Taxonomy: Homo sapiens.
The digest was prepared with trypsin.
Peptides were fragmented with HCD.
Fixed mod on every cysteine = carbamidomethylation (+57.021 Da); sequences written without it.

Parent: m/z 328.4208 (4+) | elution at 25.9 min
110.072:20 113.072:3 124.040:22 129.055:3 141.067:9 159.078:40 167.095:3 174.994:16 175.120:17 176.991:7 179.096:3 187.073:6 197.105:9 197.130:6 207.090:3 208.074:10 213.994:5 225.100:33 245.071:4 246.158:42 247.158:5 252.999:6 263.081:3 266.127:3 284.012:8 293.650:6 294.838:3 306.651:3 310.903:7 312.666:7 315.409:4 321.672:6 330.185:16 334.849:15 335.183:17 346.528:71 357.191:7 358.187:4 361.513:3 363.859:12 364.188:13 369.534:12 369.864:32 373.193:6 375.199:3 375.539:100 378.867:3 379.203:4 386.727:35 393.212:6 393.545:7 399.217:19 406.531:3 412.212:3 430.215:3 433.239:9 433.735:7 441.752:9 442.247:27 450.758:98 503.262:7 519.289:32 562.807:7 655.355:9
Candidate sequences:
1) DASHQIRQEAR: almost certain, 99%
Monoisotopic mass: 1309.6487 Da
Error: +4.1 ppm
Intensity explained: 66%
From protein: Tektin-2 (TEKT2, Q9UIF3)
Position in protein: 33-43
Organism: Homo sapiens
Observed mass: 1309.654 Da
Assignments:
ion	m/z
imm(H)	110.072
a2	159.078
y1	175.120
b2	187.073
int. SH-CO	197.105
int. SH-H2O	207.090
int. SH	225.100
y2	246.158
int. HQ	266.127
y5-NH3++	321.672
y5++	330.185
y8+++	346.528
y3-H2O	357.191
y3	375.199
y9+++	375.539
y6++	386.727
y10+++	399.217
y7-H2O++	441.752
y7-NH3++	442.247
y7++	450.758
y4	503.262
y8++	519.289
y9++	562.807